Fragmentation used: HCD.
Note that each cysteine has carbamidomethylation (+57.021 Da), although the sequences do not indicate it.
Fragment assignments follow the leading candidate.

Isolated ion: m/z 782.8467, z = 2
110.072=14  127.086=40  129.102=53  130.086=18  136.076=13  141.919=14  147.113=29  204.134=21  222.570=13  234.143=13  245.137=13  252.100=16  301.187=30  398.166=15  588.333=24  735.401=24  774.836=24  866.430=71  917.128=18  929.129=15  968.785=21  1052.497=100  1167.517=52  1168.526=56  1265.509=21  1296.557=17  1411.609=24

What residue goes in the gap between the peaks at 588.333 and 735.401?
Measured gap 147.068 versus residue mass 147.068: a match to phenylalanine (F).

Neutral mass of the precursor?
1563.679 Da. Working: subtract the proton mass 1.00728 from the m/z, then multiply by 2.

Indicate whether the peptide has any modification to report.
Nope.

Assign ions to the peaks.
147.113: y1+ +K, 204.134: y2+ +G, 301.187: y3+ +P, 588.333: y5+ +MR, 735.401: y6+ +F, 866.430: y7+ +M, 1052.497: y9+ +GE, 1167.517: y10+ +D, 1296.557: y11+ +E, 398.166: b4+, 129.102: y1-H2O+, 130.086: y1-NH3+, 252.100: b3-NH3+, 127.086: a2+, 1168.526: y10+ 13C

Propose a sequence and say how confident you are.
GPNEDGEMFMRPGK (high, 99%)